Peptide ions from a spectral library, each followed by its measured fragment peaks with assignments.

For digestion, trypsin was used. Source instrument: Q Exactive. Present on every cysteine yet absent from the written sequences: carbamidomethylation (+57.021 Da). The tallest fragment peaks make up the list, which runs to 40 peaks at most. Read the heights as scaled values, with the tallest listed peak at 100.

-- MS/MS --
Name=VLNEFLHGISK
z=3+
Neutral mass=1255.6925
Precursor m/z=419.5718
[185.165,100] [a2]
[541.310,95] [y5]
[801.463,71] [y7]
[404.252,53] [y4]
[654.395,50] [y6]
[110.072,45] [H immonium]
[129.102,44] [y1-H2O]
[120.081,44] [F immonium]
[514.267,43] [y9-NH3++]
[234.145,37] [y2]
[147.113,34] [y1]
[308.172,34] [internal LHG]
[244.093,32] [internal NE]
[216.098,32] [internal NE-CO]
[912.494,31] [y8-H2O]
[940.487,28]
[149.024,28]
[130.086,28] [y1-NH3]
[391.161,26] [internal NEF]
[930.504,21] [y8]
[367.199,20]
[627.352,20]
[195.088,18] [internal HG]
[523.301,17] [y5-H2O]
[88.040,17]
[87.055,17] [N immonium]
[102.056,17] [E immonium]
[455.240,17] [internal FLHG]
[213.160,16] [b2]
[228.135,16] [internal LN]
[183.113,14]
[226.082,14] [internal NE-H2O]
[199.072,13]
[183.149,13]
[185.092,12]
[431.262,12]
[1044.550,12] [y9]
[175.119,12]
[136.076,11]
[698.323,11]
Estimated confidence: 99%

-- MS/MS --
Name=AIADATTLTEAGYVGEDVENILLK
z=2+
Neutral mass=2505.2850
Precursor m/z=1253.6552
[1129.611,100] [y10]
[1448.769,92] [y13]
[1519.801,65] [y14]
[1750.896,53] [y16 13C]
[1228.677,52] [y11]
[626.315,41] [b7-H2O]
[828.521,33] [y7]
[600.409,32] [y5]
[608.304,30]
[1749.881,27] [y16]
[1543.379,26]
[371.193,23] [b4]
[185.129,21] [b2]
[373.281,20] [y3]
[1648.843,19] [y15]
[739.401,18] [b8-H2O]
[1964.019,18] [y18]
[943.543,18] [y8]
[555.277,17]
[1391.743,16] [y12]
[525.266,15] [b6-H2O]
[258.109,14] [internal ADA]
[1862.968,14] [y17]
[260.197,14] [y2]
[537.267,13]
[729.453,13] [y6]
[2065.053,13] [y19]
[454.230,11]
[571.273,11]
[470.260,10] [internal ENIL]
[513.232,10]
[442.231,10] [b5]
[2419.726,10]
[341.146,10]
[1450.763,10]
[357.178,9] [internal ENI]
[709.885,9]
[721.386,9]
[582.290,8]
[397.210,8]
Estimated confidence: 99%

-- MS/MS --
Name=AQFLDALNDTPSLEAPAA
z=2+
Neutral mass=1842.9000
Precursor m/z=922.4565
[258.144,100] [y3]
[169.097,79] [internal AP]
[141.102,43] [internal AP-CO]
[200.102,32] [b2]
[347.170,19] [b3]
[120.081,14] [F immonium]
[329.182,12] [y4]
[427.220,11] [internal PSLE]
[498.257,11] [internal PSLEA]
[240.134,8] [y3-H2O]
[646.315,8] [b6]
[161.092,8] [y2]
[183.076,7] [b2-NH3]
[298.175,7] [internal PSL]
[473.271,7]
[167.081,6] [internal PS-H2O]
[300.154,6] [internal LDA]
[376.186,6] [internal FLD]
[185.091,6] [internal PS]
[226.118,5]
[314.171,5] [internal LEA]
[558.259,4] [b5-NH3]
[601.301,3]
[1222.565,3]
[480.244,3]
[759.404,3] [b7]
[201.123,3] [internal SL]
[280.164,3] [internal PSL-H2O]
[447.220,3] [internal FLDA]
[331.122,3] [internal NDT]
[261.159,3] [internal FL]
[557.274,3] [b5-H2O]
[442.416,2]
[268.164,2]
[575.279,2] [b5]
[343.157,2] [internal LND]
[460.255,2] [b4]
[560.302,2]
[268.130,2]
[276.133,2] [internal QF]
Estimated confidence: 99%

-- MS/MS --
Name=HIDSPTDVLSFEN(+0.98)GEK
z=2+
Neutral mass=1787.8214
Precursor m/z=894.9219
[1037.507,100]
[223.156,58] [a2]
[1554.500,32]
[1152.536,30]
[251.150,28] [b2]
[1539.701,23]
[1336.627,20] [y12]
[129.101,19] [y1-H2O]
[1538.676,18] [y14]
[448.203,18] [y4]
[811.346,17] [y7]
[924.433,16] [y8]
[333.177,15] [y3]
[388.624,14]
[766.338,12] [b7]
[1554.732,12]
[724.317,12] [y6]
[147.113,12] [y1]
[348.168,12] [b3-H2O]
[745.890,12]
[1423.650,11] [y13]
[577.248,11] [y5]
[789.408,11]
[388.658,10]
[1577.792,10]
[178.134,8]
[366.179,8] [b3]
[1023.498,7] [y9]
[865.408,6] [b8]
[1280.623,6]
[1393.710,6]
[435.201,6] [b4-H2O]
[753.452,6]
[314.136,6] [internal PTD]
[453.211,6] [b4]
[640.821,5]
[559.238,5] [y5-H2O]
[1652.802,5]
[1543.803,5]
[1341.639,5] [b12]
Estimated confidence: 99%

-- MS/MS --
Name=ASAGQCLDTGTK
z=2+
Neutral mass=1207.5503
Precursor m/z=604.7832
[995.477,100]
[185.165,98]
[794.371,84] [y7]
[86.097,78] [L/I immonium]
[979.452,70] [y9]
[406.230,56] [y4]
[84.081,36] [K-NH3 immonium]
[147.113,36] [y1]
[200.039,34]
[1050.484,32] [y10]
[543.325,31]
[261.156,30]
[577.266,30]
[129.102,30] [y1-H2O]
[521.258,29] [y5]
[634.342,25] [y6]
[159.077,25] [b2]
[849.369,24]
[101.072,21] [Q immonium]
[130.087,20] [y1-NH3]
[136.076,20]
[212.103,18] [b3-H2O]
[305.183,17] [y3]
[765.422,14]
[880.453,14]
[1108.559,12]
[867.376,11]
[1062.518,11]
[905.413,11] [y8-NH3]
[213.160,10]
[624.753,10]
[129.066,10] [internal AG]
[977.469,9]
[619.316,9]
[141.066,9] [b2-H2O]
[473.273,9]
[565.310,9]
[1075.184,8]
[268.988,8]
[922.432,8] [y8]
Estimated confidence: 99%